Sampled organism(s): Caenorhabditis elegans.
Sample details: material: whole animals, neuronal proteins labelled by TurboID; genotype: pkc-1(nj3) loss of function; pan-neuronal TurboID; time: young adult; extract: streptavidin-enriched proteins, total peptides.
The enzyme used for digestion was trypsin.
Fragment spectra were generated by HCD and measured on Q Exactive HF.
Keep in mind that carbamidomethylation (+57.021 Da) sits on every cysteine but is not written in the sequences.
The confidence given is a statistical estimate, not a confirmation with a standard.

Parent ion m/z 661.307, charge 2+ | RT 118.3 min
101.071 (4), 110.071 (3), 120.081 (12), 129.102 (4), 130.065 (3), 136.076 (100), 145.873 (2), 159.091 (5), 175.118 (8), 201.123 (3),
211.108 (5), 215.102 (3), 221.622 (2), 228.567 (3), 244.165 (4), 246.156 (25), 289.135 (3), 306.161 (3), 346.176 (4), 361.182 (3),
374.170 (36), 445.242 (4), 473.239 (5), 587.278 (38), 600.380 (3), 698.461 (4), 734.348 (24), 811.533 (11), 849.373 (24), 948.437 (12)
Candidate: LN(-nh3)YVDFPEDAR
ID confidence: 0.75
Neutral mass: 1320.599 Da
Peak assignments:
101.071 (4) = ?, 110.071 (3) = ?, 120.081 (12) = immonium F, 129.102 (4) = ?, 130.065 (3) = ?, 136.076 (100) = immonium Y, 145.873 (2) = ?, 159.091 (5) = ?, 175.118 (8) = y1, 201.123 (3) = ?,
211.108 (5) = b2, 215.102 (3) = int VD, 221.622 (2) = ?, 228.567 (3) = ?, 244.165 (4) = ?, 246.156 (25) = y2, 289.135 (3) = ?, 306.161 (3) = ?, 346.176 (4) = a3, 361.182 (3) = y3,
374.170 (36) = b3, 445.242 (4) = a4, 473.239 (5) = b4, 587.278 (38) = y5, 600.380 (3) = ?, 698.461 (4) = ?, 734.348 (24) = y6, 811.533 (11) = ?, 849.373 (24) = y7, 948.437 (12) = y8